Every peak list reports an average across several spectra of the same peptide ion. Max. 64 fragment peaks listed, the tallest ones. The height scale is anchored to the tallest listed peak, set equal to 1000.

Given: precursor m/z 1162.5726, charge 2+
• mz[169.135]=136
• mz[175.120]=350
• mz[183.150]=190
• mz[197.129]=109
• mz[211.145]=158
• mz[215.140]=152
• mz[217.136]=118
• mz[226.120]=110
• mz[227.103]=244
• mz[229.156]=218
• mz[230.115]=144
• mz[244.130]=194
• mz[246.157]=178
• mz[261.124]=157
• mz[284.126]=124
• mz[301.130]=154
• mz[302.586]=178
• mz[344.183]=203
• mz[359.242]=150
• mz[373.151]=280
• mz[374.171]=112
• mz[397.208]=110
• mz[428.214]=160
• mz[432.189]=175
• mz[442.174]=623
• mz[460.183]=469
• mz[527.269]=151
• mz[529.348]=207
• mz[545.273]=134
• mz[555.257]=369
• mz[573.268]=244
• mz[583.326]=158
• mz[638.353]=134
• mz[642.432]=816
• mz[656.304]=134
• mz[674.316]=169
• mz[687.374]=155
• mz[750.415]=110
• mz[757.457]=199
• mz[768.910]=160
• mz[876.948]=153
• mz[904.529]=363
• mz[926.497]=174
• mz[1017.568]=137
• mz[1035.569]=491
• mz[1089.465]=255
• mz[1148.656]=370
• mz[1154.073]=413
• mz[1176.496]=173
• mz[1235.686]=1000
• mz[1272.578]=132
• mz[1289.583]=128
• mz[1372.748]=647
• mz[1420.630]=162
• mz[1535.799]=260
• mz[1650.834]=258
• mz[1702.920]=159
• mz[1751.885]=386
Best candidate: Q[Gln->pyro-Glu]FNSITDYHSLMFDLGIIAR
Probability: 0.99
Runners-up: none
Elemental formula: C106H158N26O31S
Intensity explained: 71%
Source protein: Chromosome partition protein MukB (mukB, P22523)
Annotation: y1+ (175.120); internal-IT-H2O (197.129); internal-IT (215.140); y2+ (246.157); internal-YH (301.130); y3+ (359.242); b3+ (373.151); a4+ (432.189); b4-H2O+ (442.174); b4+ (460.183); y5+ (529.348); a5+ (545.273); b5-H2O+ (555.257); b5+ (573.268); y6+ (642.432); b6-H2O+ (656.304); b6+ (674.316); y7+ (757.457); y8+ (904.529); y9-H2O+ (1017.568); y9+ (1035.569); b9+ (1089.465); y10+ (1148.656); p-NH3++ (1154.073); b10+ (1176.496); y11+ (1235.686); b11+ (1289.583); y12+ (1372.748); b12+ (1420.630); y13+ (1535.799); y14+ (1650.834); y15+ (1751.885)

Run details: Source species: Escherichia coli. The fragmentation method was HCD.